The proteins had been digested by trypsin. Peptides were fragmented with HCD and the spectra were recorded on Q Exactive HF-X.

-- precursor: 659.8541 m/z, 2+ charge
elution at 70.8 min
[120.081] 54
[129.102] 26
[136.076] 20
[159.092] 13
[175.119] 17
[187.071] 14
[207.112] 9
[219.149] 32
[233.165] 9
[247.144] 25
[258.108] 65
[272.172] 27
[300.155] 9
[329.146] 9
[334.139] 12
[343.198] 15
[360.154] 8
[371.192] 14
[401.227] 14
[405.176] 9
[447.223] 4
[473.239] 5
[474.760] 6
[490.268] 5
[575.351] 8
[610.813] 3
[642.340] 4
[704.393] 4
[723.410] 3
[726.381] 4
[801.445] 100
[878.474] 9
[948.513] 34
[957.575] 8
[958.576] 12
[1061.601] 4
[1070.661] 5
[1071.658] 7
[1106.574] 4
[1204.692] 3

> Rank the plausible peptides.
#1 ADALFPETVLSR: 0.99

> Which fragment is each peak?
- 120.081: F immonium
- 175.119: y1
- 187.071: b2
- 258.108: b3
- 300.155: internal-DAL
- 343.198: a4
- 371.192: b4
- 401.227: y7²⁺
- 447.223: internal-DALF
- 474.760: y8²⁺
- 575.351: y5
- 704.393: y6
- 801.445: y7
- 948.513: y8
- 1061.601: y9

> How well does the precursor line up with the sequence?
Calc. m/z 659.8537, error +0.6 ppm.